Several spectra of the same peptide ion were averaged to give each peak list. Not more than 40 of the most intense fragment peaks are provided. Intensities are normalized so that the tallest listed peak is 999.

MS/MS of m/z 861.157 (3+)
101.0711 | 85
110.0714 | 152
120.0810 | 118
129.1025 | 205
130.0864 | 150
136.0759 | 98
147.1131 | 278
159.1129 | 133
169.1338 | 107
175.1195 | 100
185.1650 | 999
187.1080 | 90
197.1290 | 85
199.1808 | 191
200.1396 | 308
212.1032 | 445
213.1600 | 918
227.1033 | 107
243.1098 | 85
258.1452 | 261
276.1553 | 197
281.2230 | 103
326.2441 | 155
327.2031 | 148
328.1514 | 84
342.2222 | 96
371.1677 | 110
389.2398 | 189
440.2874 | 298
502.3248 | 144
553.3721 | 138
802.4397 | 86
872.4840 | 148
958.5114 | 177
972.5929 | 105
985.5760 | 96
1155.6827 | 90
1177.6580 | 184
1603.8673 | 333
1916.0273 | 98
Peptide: VLINLLPNTPETVGIINQQLLEK with a sodium ion in place of a proton (+21.982 Da) (unlocalised) (favoured, 75%); else VLINLLPNTPETVGIINQQLIEK + a sodium ion in place of a proton (+21.982 Da) (site open) (outside chance, 25%)
Ion assignments, assuming the first:
101.0711: immonium Q
129.1025: y1-H2O
130.0864: y1-NH3
147.1131: y1
185.1650: a2
212.1032: internal-PN
213.1600: b2
243.1098: internal-NQ
258.1452: y2-H2O
276.1553: y2
326.2441: b3
371.1677: internal-NQQ
389.2398: y3
440.2874: b4
502.3248: y4
553.3721: b5
802.4397: y14++
872.4840: y7
958.5114: y17++
985.5760: y8
1155.6827: y10
1603.8673: y14
1916.0273: y17

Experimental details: The origin of the sample is Escherichia coli. Spectra were acquired by HCD fragmentation.